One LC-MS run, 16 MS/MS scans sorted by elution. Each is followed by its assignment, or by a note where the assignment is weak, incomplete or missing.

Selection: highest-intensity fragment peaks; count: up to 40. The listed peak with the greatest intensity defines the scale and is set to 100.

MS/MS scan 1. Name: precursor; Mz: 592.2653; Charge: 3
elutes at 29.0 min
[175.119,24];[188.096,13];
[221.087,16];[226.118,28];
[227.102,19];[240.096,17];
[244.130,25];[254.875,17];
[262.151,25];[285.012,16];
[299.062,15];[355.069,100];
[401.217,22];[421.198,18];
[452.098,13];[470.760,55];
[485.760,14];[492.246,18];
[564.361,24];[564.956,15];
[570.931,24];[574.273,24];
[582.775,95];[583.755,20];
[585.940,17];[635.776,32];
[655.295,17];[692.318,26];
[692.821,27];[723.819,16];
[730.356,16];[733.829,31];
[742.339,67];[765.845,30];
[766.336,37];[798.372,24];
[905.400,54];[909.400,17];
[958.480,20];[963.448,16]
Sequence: DKM[Oxidation]INGGHYSYTESR isolated at M+1, 99%
Peak identities:
[175.119,24] (y1);[188.096,13] (none);
[221.087,16] (none);[226.118,28] (b2-H2O);
[227.102,19] (b2-NH3);[240.096,17] (none);
[244.130,25] (b2);[254.875,17] (none);
[262.151,25] (y2);[285.012,16] (none);
[299.062,15] (none);[355.069,100] (none);
[401.217,22] (none);[421.198,18] (none);
[452.098,13] (none);[470.760,55] (none);
[485.760,14] (none);[492.246,18] (y4);
[564.361,24] (none);[564.956,15] (none);
[570.931,24] (none);[574.273,24] (none);
[582.775,95] (none);[583.755,20] (none);
[585.940,17] (precursor-H2O^3);[635.776,32] (y11^2);
[655.295,17] (y5);[692.318,26] (y12^2);
[692.821,27] (y12^2 13C);[723.819,16] (none);
[730.356,16] (none);[733.829,31] (none);
[742.339,67] (y6);[765.845,30] (y13^2);
[766.336,37] (none);[798.372,24] (none);
[905.400,54] (y7);[909.400,17] (none);
[958.480,20] (none);[963.448,16] (none)

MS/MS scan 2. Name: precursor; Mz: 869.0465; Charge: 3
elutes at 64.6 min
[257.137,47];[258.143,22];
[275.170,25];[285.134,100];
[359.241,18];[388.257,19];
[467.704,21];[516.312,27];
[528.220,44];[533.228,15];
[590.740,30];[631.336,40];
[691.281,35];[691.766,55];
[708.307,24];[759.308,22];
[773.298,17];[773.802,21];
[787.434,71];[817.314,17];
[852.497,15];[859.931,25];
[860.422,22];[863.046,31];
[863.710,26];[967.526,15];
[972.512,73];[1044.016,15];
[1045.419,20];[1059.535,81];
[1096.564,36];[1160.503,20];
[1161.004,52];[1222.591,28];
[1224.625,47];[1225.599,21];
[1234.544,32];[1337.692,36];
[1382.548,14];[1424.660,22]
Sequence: HFGADYKDMDSDYSGQGVDQLQK isolated at M+1, 99%
Peak identities:
[257.137,47] (a2);[258.143,22] (y2-NH3);
[275.170,25] (y2);[285.134,100] (b2);
[359.241,18] (none);[388.257,19] (y3);
[467.704,21] (b8^2);[516.312,27] (y4);
[528.220,44] (b5);[533.228,15] (b9^2);
[590.740,30] (b10^2);[631.336,40] (y5);
[691.281,35] (b6);[691.766,55] (b12^2);
[708.307,24] (none);[759.308,22] (none);
[773.298,17] (b13^2);[773.802,21] (b13^2 13C);
[787.434,71] (y7);[817.314,17] (none);
[852.497,15] (none);[859.931,25] (none);
[860.422,22] (none);[863.046,31] (precursor-NH3^3);
[863.710,26] (none);[967.526,15] (none);
[972.512,73] (y9);[1044.016,15] (none);
[1045.419,20] (none);[1059.535,81] (y10);
[1096.564,36] (none);[1160.503,20] (y21^2);
[1161.004,52] (y21^2 13C);[1222.591,28] (y11);
[1224.625,47] (none);[1225.599,21] (none);
[1234.544,32] (none);[1337.692,36] (none);
[1382.548,14] (b12);[1424.660,22] (y13)

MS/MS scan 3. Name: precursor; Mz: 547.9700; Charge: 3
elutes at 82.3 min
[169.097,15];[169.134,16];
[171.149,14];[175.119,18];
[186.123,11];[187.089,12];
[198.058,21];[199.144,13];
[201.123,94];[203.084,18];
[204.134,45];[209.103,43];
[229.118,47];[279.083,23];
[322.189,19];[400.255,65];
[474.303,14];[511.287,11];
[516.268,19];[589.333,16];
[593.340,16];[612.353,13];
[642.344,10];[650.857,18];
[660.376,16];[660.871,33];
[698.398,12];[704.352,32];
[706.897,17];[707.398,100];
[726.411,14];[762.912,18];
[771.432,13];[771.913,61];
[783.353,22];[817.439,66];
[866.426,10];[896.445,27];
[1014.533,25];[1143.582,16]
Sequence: VELDRLPTW[Trp->Kynurenin]QPVGK, 85%
Peak identities:
[169.097,15] (none);[169.134,16] (none);
[171.149,14] (none);[175.119,18] (none);
[186.123,11] (y2-H2O);[187.089,12] (none);
[198.058,21] (none);[199.144,13] (none);
[201.123,94] (a2);[203.084,18] (none);
[204.134,45] (y2);[209.103,43] (none);
[229.118,47] (b2);[279.083,23] (none);
[322.189,19] (none);[400.255,65] (y4);
[474.303,14] (none);[511.287,11] (y5-NH3);
[516.268,19] (none);[589.333,16] (none);
[593.340,16] (y10^2);[612.353,13] (none);
[642.344,10] (y11-NH3^2);[650.857,18] (y11^2);
[660.376,16] (none);[660.871,33] (none);
[698.398,12] (y12-H2O^2);[704.352,32] (none);
[706.897,17] (none);[707.398,100] (y12^2);
[726.411,14] (b6);[762.912,18] (y13-H2O^2);
[771.432,13] (none);[771.913,61] (y13^2);
[783.353,22] (none);[817.439,66] (none);
[866.426,10] (none);[896.445,27] (none);
[1014.533,25] (none);[1143.582,16] (none)

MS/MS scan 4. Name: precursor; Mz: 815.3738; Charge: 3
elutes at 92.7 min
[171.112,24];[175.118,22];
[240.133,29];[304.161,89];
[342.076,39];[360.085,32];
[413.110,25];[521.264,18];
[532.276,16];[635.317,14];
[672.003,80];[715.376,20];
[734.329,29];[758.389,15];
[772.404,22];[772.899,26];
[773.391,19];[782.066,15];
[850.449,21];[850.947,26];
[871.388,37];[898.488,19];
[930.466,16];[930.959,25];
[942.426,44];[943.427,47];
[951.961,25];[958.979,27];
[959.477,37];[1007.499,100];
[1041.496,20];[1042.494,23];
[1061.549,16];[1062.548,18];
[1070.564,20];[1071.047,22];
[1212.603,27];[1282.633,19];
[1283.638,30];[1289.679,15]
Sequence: C[Pyro-carbamidomethyl]ESAPGC[Carbamidomethyl]GVWQRPLIDNPNYK, 40%
Peak identities:
[171.112,24] (none);[175.118,22] (none);
[240.133,29] (none);[304.161,89] (none);
[342.076,39] (b3-H2O);[360.085,32] (b3);
[413.110,25] (b4-H2O);[521.264,18] (y4);
[532.276,16] (none);[635.317,14] (y5);
[672.003,80] (none);[715.376,20] (none);
[734.329,29] (none);[758.389,15] (none);
[772.404,22] (y12^2);[772.899,26] (y12^2 13C);
[773.391,19] (none);[782.066,15] (none);
[850.449,21] (y14^2);[850.947,26] (y14^2 13C);
[871.388,37] (none);[898.488,19] (none);
[930.466,16] (y15^2);[930.959,25] (none);
[942.426,44] (none);[943.427,47] (none);
[951.961,25] (none);[958.979,27] (y16^2);
[959.477,37] (y8-NH3);[1007.499,100] (y17^2);
[1041.496,20] (none);[1042.494,23] (none);
[1061.549,16] (none);[1062.548,18] (none);
[1070.564,20] (none);[1071.047,22] (none);
[1212.603,27] (none);[1282.633,19] (none);
[1283.638,30] (none);[1289.679,15] (none)

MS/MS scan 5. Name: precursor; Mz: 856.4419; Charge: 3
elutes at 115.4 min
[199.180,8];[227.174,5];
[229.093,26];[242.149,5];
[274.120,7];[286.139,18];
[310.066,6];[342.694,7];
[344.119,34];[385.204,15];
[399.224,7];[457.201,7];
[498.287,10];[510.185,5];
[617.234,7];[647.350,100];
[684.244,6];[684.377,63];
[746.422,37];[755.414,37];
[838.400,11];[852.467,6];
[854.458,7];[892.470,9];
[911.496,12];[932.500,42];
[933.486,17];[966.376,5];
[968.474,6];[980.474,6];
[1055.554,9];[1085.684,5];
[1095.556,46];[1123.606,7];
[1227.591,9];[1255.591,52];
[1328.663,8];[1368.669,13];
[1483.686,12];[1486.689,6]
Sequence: ADVVLWSVLQQTGDGSGVAPANVQR, 90%
Peak identities:
[199.180,8] (none);[227.174,5] (none);
[229.093,26] (none);[242.149,5] (none);
[274.120,7] (none);[286.139,18] (b3);
[310.066,6] (none);[342.694,7] (y6^2);
[344.119,34] (none);[385.204,15] (b4);
[399.224,7] (none);[457.201,7] (none);
[498.287,10] (b5);[510.185,5] (none);
[617.234,7] (none);[647.350,100] (none);
[684.244,6] (none);[684.377,63] (b6);
[746.422,37] (none);[755.414,37] (y7);
[838.400,11] (none);[852.467,6] (b8-H2O);
[854.458,7] (none);[892.470,9] (none);
[911.496,12] (y9);[932.500,42] (none);
[933.486,17] (y19-H2O^2);[966.376,5] (none);
[968.474,6] (none);[980.474,6] (none);
[1055.554,9] (y11);[1085.684,5] (none);
[1095.556,46] (none);[1123.606,7] (none);
[1227.591,9] (y13);[1255.591,52] (none);
[1328.663,8] (y14);[1368.669,13] (none);
[1483.686,12] (none);[1486.689,6] (none)

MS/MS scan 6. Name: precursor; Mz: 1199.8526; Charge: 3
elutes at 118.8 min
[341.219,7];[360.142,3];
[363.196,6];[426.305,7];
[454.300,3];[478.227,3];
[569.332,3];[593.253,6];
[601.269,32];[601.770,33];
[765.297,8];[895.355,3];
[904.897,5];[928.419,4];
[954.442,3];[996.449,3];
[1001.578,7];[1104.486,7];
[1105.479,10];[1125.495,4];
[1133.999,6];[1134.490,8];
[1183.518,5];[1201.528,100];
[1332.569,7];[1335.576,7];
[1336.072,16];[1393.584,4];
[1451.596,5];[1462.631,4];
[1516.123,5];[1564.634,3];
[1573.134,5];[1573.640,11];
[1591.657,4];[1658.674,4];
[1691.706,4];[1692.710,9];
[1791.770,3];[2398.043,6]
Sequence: LGLGIDEDDPTVDDTSAAVTEEMPPLEGDDDTSR + a sodium ion in place of a proton (+21.982 Da) (site open), 40%
Peak identities:
[341.219,7] (b4);[360.142,3] (int. TEE);
[363.196,6] (y3);[426.305,7] (a5);
[454.300,3] (b5);[478.227,3] (y4);
[569.332,3] (b6);[593.253,6] (y5);
[601.269,32] (y11^2);[601.770,33] (y11^2 13C);
[765.297,8] (y7);[895.355,3] (none);
[904.897,5] (none);[928.419,4] (b9);
[954.442,3] (none);[996.449,3] (none);
[1001.578,7] (none);[1104.486,7] (y10);
[1105.479,10] (none);[1125.495,4] (none);
[1133.999,6] (none);[1134.490,8] (none);
[1183.518,5] (y11-H2O);[1201.528,100] (y11);
[1332.569,7] (y12);[1335.576,7] (y25^2);
[1336.072,16] (y25^2 13C);[1393.584,4] (none);
[1451.596,5] (none);[1462.631,4] (none);
[1516.123,5] (none);[1564.634,3] (none);
[1573.134,5] (none);[1573.640,11] (y14-NH3);
[1591.657,4] (none);[1658.674,4] (none);
[1691.706,4] (y15);[1692.710,9] (none);
[1791.770,3] (none);[2398.043,6] (none)

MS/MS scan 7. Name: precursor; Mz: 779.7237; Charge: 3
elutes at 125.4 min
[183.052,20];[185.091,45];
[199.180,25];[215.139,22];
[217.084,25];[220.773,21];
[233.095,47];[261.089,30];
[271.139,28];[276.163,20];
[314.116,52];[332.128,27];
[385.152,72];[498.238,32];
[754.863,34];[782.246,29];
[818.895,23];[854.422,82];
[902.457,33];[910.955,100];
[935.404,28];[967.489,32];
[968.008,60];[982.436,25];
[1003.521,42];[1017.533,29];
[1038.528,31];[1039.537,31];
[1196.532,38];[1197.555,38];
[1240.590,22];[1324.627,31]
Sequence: EMAALIAQALQTINYGRDDDK isolated at M+1, 99%
Peak identities:
[183.052,20] (none);[185.091,45] (none);
[199.180,25] (none);[215.139,22] (int. TI);
[217.084,25] (none);[220.773,21] (none);
[233.095,47] (a2);[261.089,30] (b2);
[271.139,28] (int. AQA);[276.163,20] (none);
[314.116,52] (b3-H2O);[332.128,27] (b3);
[385.152,72] (b4-H2O);[498.238,32] (b5-H2O);
[754.863,34] (y13^2);[782.246,29] (none);
[818.895,23] (y14^2);[854.422,82] (y15^2);
[902.457,33] (y16-NH3^2);[910.955,100] (y16^2);
[935.404,28] (none);[967.489,32] (y17^2);
[968.008,60] (none);[982.436,25] (y8);
[1003.521,42] (none);[1017.533,29] (none);
[1038.528,31] (y19^2);[1039.537,31] (none);
[1196.532,38] (y10);[1197.555,38] (none);
[1240.590,22] (none);[1324.627,31] (y11)

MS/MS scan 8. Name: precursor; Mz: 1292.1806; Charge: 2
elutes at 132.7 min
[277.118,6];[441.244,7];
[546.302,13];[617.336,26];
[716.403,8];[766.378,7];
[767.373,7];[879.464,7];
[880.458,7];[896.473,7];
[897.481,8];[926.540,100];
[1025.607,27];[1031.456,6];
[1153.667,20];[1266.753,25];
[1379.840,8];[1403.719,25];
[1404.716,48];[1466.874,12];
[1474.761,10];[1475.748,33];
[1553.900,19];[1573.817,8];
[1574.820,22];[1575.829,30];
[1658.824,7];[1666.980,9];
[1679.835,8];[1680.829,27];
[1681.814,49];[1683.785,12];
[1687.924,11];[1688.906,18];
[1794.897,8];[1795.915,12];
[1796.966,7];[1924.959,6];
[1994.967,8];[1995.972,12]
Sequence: INNVIDNLIVAPGTFEVQ[Deamidated]IEEVR, 45%
Peak identities:
[277.118,6] (none);[441.244,7] (b4);
[546.302,13] (none);[617.336,26] (none);
[716.403,8] (none);[766.378,7] (b7-NH3);
[767.373,7] (none);[879.464,7] (b8-NH3);
[880.458,7] (none);[896.473,7] (b8);
[897.481,8] (none);[926.540,100] (none);
[1025.607,27] (none);[1031.456,6] (none);
[1153.667,20] (none);[1266.753,25] (none);
[1379.840,8] (none);[1403.719,25] (none);
[1404.716,48] (y12);[1466.874,12] (none);
[1474.761,10] (none);[1475.748,33] (y13);
[1553.900,19] (none);[1573.817,8] (none);
[1574.820,22] (y14);[1575.829,30] (y14 13C);
[1658.824,7] (none);[1666.980,9] (none);
[1679.835,8] (none);[1680.829,27] (none);
[1681.814,49] (none);[1683.785,12] (none);
[1687.924,11] (y15);[1688.906,18] (none);
[1794.897,8] (none);[1795.915,12] (none);
[1796.966,7] (none);[1924.959,6] (none);
[1994.967,8] (none);[1995.972,12] (none)

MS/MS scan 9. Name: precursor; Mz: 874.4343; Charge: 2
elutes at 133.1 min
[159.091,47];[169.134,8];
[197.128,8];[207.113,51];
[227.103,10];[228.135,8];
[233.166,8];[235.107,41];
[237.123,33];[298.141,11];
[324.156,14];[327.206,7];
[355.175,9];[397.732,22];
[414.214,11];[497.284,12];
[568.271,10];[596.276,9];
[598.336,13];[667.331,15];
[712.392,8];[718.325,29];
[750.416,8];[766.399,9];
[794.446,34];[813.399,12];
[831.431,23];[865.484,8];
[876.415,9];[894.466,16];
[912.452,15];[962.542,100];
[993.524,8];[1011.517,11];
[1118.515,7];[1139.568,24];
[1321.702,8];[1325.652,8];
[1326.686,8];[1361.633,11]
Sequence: GSTPEAAAQVVQWVSFA, 90%
Peak identities:
[159.091,47] (Imm-W);[169.134,8] (none);
[197.128,8] (none);[207.113,51] (none);
[227.103,10] (none);[228.135,8] (none);
[233.166,8] (none);[235.107,41] (none);
[237.123,33] (y2);[298.141,11] (int. PEA);
[324.156,14] (y3);[327.206,7] (int. QVV);
[355.175,9] (none);[397.732,22] (none);
[414.214,11] (int. VQW);[497.284,12] (none);
[568.271,10] (int. PEAAAQ);[596.276,9] (b7-H2O);
[598.336,13] (none);[667.331,15] (none);
[712.392,8] (none);[718.325,29] (none);
[750.416,8] (none);[766.399,9] (none);
[794.446,34] (none);[813.399,12] (none);
[831.431,23] (none);[865.484,8] (none);
[876.415,9] (none);[894.466,16] (none);
[912.452,15] (b10);[962.542,100] (none);
[993.524,8] (none);[1011.517,11] (b11);
[1118.515,7] (none);[1139.568,24] (b12);
[1321.702,8] (none);[1325.652,8] (b13);
[1326.686,8] (none);[1361.633,11] (none)

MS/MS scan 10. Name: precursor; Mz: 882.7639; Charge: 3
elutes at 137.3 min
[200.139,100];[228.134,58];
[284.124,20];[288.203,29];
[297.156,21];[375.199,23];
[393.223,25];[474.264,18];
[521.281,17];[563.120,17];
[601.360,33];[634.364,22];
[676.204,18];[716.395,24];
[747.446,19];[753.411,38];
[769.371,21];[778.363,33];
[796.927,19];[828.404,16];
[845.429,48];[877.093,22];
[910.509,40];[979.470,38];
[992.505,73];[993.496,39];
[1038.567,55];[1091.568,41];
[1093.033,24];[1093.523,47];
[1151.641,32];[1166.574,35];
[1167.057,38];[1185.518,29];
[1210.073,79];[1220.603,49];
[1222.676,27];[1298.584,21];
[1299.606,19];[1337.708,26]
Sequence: NLSFNITEDELKEVFEDALEIR plus a sodium ion in place of a proton (+21.982 Da), site not determined, 90%
Peak identities:
[200.139,100] (a2);[228.134,58] (b2);
[284.124,20] (none);[288.203,29] (y2);
[297.156,21] (b3-H2O);[375.199,23] (int. FNI);
[393.223,25] (none);[474.264,18] (none);
[521.281,17] (none);[563.120,17] (none);
[601.360,33] (y5);[634.364,22] (none);
[676.204,18] (none);[716.395,24] (y6);
[747.446,19] (none);[753.411,38] (none);
[769.371,21] (b13-H2O^2);[778.363,33] (b13^2);
[796.927,19] (none);[828.404,16] (y7-NH3);
[845.429,48] (y7);[877.093,22] (precursor-NH3^3);
[910.509,40] (none);[979.470,38] (y16^2);
[992.505,73] (y8);[993.496,39] (none);
[1038.567,55] (none);[1091.568,41] (y9);
[1093.033,24] (y18^2);[1093.523,47] (none);
[1151.641,32] (none);[1166.574,35] (y19^2);
[1167.057,38] (none);[1185.518,29] (b10);
[1210.073,79] (y20^2);[1220.603,49] (y10);
[1222.676,27] (none);[1298.584,21] (b11);
[1299.606,19] (none);[1337.708,26] (none)

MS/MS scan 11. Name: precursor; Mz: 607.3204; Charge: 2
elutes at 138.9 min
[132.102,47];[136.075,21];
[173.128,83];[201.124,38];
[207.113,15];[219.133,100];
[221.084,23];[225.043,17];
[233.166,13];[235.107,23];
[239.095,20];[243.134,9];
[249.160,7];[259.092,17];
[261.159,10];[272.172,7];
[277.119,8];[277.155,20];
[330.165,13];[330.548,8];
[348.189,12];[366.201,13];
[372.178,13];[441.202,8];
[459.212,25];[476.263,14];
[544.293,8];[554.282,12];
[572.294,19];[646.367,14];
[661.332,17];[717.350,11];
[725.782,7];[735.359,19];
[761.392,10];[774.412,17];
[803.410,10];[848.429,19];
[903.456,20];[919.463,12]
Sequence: SLEEIYLFSL, 99%
Peak identities:
[132.102,47] (y1);[136.075,21] (Imm-Y);
[173.128,83] (a2);[201.124,38] (b2);
[207.113,15] (int. FS-CO);[219.133,100] (y2);
[221.084,23] (none);[225.043,17] (none);
[233.166,13] (int. LF-CO);[235.107,23] (int. FS);
[239.095,20] (none);[243.134,9] (int. LE);
[249.160,7] (int. IY-CO);[259.092,17] (int. EE);
[261.159,10] (int. LF);[272.172,7] (none);
[277.119,8] (none);[277.155,20] (int. IY);
[330.165,13] (b3);[330.548,8] (none);
[348.189,12] (y3-H2O);[366.201,13] (y3);
[372.178,13] (int. LEE);[441.202,8] (b4-H2O);
[459.212,25] (b4);[476.263,14] (none);
[544.293,8] (a5);[554.282,12] (b5-H2O);
[572.294,19] (b5);[646.367,14] (none);
[661.332,17] (none);[717.350,11] (b6-H2O);
[725.782,7] (none);[735.359,19] (b6);
[761.392,10] (none);[774.412,17] (none);
[803.410,10] (none);[848.429,19] (b7);
[903.456,20] (none);[919.463,12] (none)

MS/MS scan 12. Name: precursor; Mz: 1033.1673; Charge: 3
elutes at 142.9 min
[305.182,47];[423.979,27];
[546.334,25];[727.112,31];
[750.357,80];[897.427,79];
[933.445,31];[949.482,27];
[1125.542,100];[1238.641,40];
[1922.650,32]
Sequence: ILLEM[Oxidation]GEFFQIQDDYLDLFGDSSVTGK isolated at M+1, 60%
Peak identities:
[305.182,47] (y3);[423.979,27] (none);
[546.334,25] (none);[727.112,31] (none);
[750.357,80] (y8);[897.427,79] (y9);
[933.445,31] (none);[949.482,27] (b8);
[1125.542,100] (y11);[1238.641,40] (y12);
[1922.650,32] (none)

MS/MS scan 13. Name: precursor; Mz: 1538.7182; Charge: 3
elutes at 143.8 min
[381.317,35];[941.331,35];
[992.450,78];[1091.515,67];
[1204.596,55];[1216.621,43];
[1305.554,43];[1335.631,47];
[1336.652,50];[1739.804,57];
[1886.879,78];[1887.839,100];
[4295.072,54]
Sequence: NSSAMYGDDPTVQPLHDITDEQVLVFFEQMLVDMNLNEEK isolated at M+2, 55%
Peak identities:
[381.317,35] (none);[941.331,35] (b9);
[992.450,78] (y8);[1091.515,67] (y9);
[1204.596,55] (y10);[1216.621,43] (none);
[1305.554,43] (none);[1335.631,47] (y11);
[1336.652,50] (none);[1739.804,57] (y14);
[1886.879,78] (y15);[1887.839,100] (none);
[4295.072,54] (none)

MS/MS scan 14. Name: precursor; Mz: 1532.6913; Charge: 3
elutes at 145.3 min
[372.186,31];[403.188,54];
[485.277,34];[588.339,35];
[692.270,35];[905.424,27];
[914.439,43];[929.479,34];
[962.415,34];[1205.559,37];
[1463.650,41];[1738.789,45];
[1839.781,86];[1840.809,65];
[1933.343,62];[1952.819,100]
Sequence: NTGVISC[Carbamidomethyl]TVC[Carbamidomethyl]LEEFQTPITYLSEPVDVYSDWIDAC[Carbamidomethyl]EAANQ isolated at M+1, 55%
Peak identities:
[372.186,31] (b4);[403.188,54] (y4);
[485.277,34] (b5);[588.339,35] (int. PITYL);
[692.270,35] (y6);[905.424,27] (none);
[914.439,43] (b9-H2O);[929.479,34] (none);
[962.415,34] (none);[1205.559,37] (b11);
[1463.650,41] (b13);[1738.789,45] (b15);
[1839.781,86] (none);[1840.809,65] (none);
[1933.343,62] (none);[1952.819,100] (y17)

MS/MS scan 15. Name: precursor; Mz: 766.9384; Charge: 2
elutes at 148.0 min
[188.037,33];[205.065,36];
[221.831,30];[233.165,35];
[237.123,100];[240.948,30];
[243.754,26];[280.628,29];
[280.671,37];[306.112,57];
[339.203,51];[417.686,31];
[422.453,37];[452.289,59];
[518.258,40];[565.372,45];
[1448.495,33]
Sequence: GM[Oxidation]TLVTPLQLLLFA, 65%
Peak identities:
[188.037,33] (none);[205.065,36] (b2);
[221.831,30] (none);[233.165,35] (none);
[237.123,100] (y2);[240.948,30] (none);
[243.754,26] (none);[280.628,29] (none);
[280.671,37] (none);[306.112,57] (b3);
[339.203,51] (int. PLQ);[417.686,31] (none);
[422.453,37] (none);[452.289,59] (int. PLQL);
[518.258,40] (b5);[565.372,45] (int. PLQLL);
[1448.495,33] (none)

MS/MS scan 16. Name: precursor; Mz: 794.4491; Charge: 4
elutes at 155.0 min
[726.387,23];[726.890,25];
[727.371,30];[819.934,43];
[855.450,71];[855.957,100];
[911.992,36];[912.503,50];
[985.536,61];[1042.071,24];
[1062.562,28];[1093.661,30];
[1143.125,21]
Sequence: none found

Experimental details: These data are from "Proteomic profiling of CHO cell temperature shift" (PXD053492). The specimen is from Cricetulus griseus. Conditions of this sample: strain: CHO-K1 (monoclonal antibody producing); material: cells; medium: SFM-II; treatment: 37 °C (no shift). The enzyme used for digestion was trypsin. Spectra were recorded on Orbitrap Eclipse using HCD fragmentation.